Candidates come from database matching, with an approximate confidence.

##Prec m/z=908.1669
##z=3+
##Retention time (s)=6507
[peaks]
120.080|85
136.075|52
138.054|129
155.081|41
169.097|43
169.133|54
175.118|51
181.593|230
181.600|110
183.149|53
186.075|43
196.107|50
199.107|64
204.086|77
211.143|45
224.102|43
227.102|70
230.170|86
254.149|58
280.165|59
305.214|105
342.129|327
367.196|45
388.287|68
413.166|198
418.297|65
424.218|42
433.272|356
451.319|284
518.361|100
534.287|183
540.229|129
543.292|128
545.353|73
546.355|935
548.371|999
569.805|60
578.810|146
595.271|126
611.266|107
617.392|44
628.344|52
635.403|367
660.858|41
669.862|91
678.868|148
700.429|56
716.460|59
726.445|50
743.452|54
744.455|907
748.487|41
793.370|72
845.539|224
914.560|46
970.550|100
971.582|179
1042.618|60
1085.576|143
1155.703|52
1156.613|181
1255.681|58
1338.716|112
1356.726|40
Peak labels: [(451.319, "y1+"), (548.371, "y2+"), (635.403, "y3+"), (748.487, "y4+"), (845.539, "y5+"), (433.272, "b1+"), (546.355, "b2+"), (744.455, "b4+"), (970.550, "b6+"), (1085.576, "b7+"), (1156.613, "b8+"), (1255.681, "b9+"), (1356.726, "b10+"), (617.392, "y3-H2O+"), (914.560, "y6-H3PO4+"), (971.582, "y7-H3PO4+"), (1042.618, "y8-H3PO4+"), (1155.703, "y9-H3PO4+"), (726.445, "b4-H2O+"), (1338.716, "b10-H2O+"), (518.361, "a2+"), (716.460, "a4+"), (183.149, "internal IP-CO"), (199.107, "internal PT"), (211.143, "internal IP"), (227.102, "internal PE"), (342.129, "internal PED"), (413.166, "internal PEDA"), (540.229, "internal PTPED"), (611.266, "internal PTPEDA"), (305.214, "intact tag")]
Peptide candidates:
1. (+304.21)-QIPTPEDAVTILAGS(+79.97)PLSPK(+304.21) | 99%
Monoisotopic mass: 2721.4851 Da
Backbone bonds with an ion: 13 of 19
Protein: Nascent polypeptide-associated complex subunit alpha, muscle-specific form (Naca, P70670)
Neutral mass: 2721.479 Da
Residues the ladder does not order: P3-T4, P5-E6, I11-S15

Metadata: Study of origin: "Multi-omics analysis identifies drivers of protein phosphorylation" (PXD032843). The sample analysed here came from Mus musculus. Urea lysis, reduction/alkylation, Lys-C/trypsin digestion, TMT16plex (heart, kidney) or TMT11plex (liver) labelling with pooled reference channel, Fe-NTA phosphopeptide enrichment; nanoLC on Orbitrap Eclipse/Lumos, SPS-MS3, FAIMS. Sample details: strain: Collaborative Cross strains (mixed in multiplex); material: heart; treatment: fasted 6 hours; extract: Fe-NTA phosphopeptide enrichment; multiplexed samples: male and female mice of 58 Collaborative Cross strains plus pooled reference. Protein cleavage by trypsin. MS/MS fragmentation: HCD.